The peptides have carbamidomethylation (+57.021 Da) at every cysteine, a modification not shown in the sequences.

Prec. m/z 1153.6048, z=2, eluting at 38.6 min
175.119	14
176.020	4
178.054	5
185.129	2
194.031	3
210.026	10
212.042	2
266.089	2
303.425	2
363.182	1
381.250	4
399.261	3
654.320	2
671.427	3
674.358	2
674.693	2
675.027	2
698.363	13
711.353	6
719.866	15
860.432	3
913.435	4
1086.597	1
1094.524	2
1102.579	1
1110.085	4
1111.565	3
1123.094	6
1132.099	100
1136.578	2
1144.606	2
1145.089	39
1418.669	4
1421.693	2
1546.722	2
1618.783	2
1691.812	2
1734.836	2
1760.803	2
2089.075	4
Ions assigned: {"175.119": "y(1)", "719.866": "y(11)^2", "185.129": "b(2)", "399.261": "b(4)", "1618.783": "b(15)", "1421.693": "y(11)-NH3", "711.353": "y(11)-NH3^2", "381.250": "b(4)-H2O", "1144.606": "parent-H2O^2", "1145.089": "parent-NH3^2"}
Putative IDs:
- IALTLSGPDCAAYREQITK[+43.0058]R (prob. 35%)
Measured neutral mass: 2305.195 Da

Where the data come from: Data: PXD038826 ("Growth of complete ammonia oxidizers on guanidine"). Origin (species): Candidatus Nitrospira inopinata. The protease used was trypsin. Peptides were fragmented with HCD and the spectra were recorded on Q Exactive HF.